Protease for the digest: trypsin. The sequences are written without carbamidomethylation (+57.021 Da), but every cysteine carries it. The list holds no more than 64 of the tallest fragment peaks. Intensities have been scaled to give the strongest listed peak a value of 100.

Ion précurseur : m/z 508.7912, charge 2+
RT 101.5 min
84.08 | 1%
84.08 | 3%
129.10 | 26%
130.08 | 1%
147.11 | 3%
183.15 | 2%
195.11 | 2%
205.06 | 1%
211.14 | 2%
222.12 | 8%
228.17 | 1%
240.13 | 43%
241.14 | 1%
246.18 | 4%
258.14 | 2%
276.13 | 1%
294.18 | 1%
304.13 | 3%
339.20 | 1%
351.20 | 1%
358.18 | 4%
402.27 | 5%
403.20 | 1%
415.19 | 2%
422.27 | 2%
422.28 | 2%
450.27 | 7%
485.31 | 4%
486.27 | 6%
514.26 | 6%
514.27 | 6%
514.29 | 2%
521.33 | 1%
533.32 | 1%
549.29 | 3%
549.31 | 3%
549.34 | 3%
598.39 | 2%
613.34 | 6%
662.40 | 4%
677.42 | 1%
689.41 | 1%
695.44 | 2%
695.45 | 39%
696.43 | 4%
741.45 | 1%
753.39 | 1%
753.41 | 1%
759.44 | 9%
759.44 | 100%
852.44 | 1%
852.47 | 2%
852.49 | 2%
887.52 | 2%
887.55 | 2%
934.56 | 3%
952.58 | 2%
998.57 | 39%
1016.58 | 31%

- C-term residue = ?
  The residue is lysine (K).

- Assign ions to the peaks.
  246.18 = y2, 402.27 = y4, 549.31 = y5, 662.40 = y6, 759.44 = y7, 887.55 = y8, 258.14 = b2, 130.08 = y1-NH3, 485.31 = y5-CH4SO, 598.39 = y6-CH4SO, 695.45 = y7-CH4SO, 240.13 = b2-H2O, 450.27 = b4-H2O, 753.39 = b7-H2O, 852.47 = b8-H2O, 1016.58 = parent, 358.18 = internal-PLM(+15.99), 403.20 = internal-M(+15.99)GVV, 486.27 = internal-KPLM(+15.99), 613.34 = internal-PLM(+15.99)GVV

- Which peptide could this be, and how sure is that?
  1) EKPLM(+15.99)GVVK [99%]

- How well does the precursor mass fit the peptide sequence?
  That is an error of -5.7 ppm, since the calculated m/z is 508.7941.